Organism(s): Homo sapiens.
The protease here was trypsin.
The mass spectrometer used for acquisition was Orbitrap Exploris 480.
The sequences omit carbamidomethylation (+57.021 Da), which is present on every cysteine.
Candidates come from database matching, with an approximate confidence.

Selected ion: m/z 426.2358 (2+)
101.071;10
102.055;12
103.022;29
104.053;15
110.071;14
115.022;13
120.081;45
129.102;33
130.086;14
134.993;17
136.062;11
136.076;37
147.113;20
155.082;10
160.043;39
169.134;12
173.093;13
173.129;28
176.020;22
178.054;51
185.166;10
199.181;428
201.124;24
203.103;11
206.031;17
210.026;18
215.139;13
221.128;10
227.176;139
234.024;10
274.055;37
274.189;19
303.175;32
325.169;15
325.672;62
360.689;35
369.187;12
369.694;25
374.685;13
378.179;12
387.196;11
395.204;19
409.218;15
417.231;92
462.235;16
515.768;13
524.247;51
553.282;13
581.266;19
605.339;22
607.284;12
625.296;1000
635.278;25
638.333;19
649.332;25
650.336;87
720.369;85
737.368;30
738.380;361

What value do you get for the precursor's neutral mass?
850.457 Da = 2 × (m/z − 1.00728).

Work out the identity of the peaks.
102.055 → Imm-E
136.076 → Imm-Y
199.181 → a2
215.139 → int(LT)
227.176 → b2
360.689 → y6-H2O++
369.694 → y6++
378.179 → y3-NH3
395.204 → y3
417.231 → precursor-H2O++
524.247 → y4
607.284 → y5-H2O
625.296 → y5
720.369 → y6-H2O
738.380 → y6

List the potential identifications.
- ILTERGY (prob. 0.95)

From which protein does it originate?
Actin, cytoplasmic 2 (ACTG1, P63261), residues 192 to 198; the same sequence is also encoded elsewhere (other genes: 10).

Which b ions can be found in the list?
b2.

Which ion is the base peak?
m/z 625.296 corresponds to y5, i.e. the last 5 residues (TERGY), charge 1+.